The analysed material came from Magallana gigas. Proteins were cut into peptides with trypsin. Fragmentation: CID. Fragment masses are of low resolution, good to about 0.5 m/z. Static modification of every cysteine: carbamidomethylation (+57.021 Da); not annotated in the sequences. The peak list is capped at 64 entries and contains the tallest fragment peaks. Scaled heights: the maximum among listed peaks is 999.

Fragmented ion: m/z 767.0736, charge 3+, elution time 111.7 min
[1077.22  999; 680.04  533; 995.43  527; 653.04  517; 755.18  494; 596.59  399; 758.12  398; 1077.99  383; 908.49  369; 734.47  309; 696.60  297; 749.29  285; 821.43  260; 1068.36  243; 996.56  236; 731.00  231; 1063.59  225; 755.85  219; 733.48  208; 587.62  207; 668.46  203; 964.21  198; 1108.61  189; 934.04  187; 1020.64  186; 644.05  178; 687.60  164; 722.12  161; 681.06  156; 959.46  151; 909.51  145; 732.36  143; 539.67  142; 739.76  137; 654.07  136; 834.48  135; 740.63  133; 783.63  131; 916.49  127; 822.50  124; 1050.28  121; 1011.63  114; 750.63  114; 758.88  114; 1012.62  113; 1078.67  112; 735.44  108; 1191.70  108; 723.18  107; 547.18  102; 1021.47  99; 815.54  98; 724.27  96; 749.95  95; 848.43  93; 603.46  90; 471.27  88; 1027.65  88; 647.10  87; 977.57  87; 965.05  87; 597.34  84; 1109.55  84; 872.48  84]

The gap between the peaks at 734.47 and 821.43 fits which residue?
The two peaks differ by 86.96; this matches serine (S), residue mass 87.03.

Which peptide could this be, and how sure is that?
SIAVHPTQPFILSSSDDMLIK
Conf.: 0.99
Also possible: none

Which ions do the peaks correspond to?
y6 at 734.47, y7 at 821.43, y8 at 908.49, y9 at 995.43, y10 at 1108.61, y13++ at 733.48, y15++ at 848.43, y19++ at 1050.28, b8 at 834.48, b10 at 1078.67, b11 at 1191.70, b11++ at 596.59, b12++ at 653.04, b13++ at 696.60, b15++ at 783.63, b18++ at 964.21, b19++ at 1020.64, b20++ at 1077.22, b12-H2O++ or y17+++ at 644.05, y6 isotope at 735.44, y7 isotope at 822.50, y8 isotope at 909.51, y9 isotope at 996.56, y10 isotope at 1109.55

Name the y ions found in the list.
y6, y7, y8, y9, y10, y13, y15 and y19.

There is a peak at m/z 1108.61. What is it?
m/z 1108.61, ion y10, the last 10 residues (LSSSDDMLIK), charge 1+.

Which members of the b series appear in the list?
b8, b10, b11, b12, b13, b15, b18, b19 and b20.

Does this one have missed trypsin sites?
No, none.